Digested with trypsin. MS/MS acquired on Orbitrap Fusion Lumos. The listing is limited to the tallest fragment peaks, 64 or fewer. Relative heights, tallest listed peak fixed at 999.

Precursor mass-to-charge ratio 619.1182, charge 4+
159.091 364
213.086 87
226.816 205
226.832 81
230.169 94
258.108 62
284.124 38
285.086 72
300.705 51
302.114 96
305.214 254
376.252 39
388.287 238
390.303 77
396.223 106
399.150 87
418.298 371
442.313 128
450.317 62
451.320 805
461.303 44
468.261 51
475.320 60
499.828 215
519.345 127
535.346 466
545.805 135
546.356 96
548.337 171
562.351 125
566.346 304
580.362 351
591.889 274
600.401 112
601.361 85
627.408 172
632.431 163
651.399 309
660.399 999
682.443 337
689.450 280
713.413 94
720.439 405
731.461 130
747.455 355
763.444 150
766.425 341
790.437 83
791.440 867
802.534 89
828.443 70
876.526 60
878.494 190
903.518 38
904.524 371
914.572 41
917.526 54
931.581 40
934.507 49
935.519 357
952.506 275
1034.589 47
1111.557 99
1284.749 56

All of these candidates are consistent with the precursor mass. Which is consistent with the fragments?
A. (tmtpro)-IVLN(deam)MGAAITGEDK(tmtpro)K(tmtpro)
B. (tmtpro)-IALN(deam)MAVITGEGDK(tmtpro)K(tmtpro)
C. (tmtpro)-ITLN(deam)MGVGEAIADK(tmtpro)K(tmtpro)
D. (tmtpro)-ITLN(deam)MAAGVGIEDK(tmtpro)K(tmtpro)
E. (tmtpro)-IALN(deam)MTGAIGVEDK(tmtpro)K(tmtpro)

(C)
A count of matched b and y ions gives 5 for A, 4 for B, 14 for C, 8 for D and 4 for E.

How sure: 99%
Matched peaks:
258.108	int(GEA)
305.214	whole tag
390.303	a1
418.298	b1
442.313	y2^2+
451.320	y1
499.828	y3^2+
519.345	b2
535.346	y4^2+
591.889	y5^2+
627.408	y6^2+
632.431	b3
720.439	y8^2+
747.455	b4
878.494	b5
935.519	b6
1034.589	b7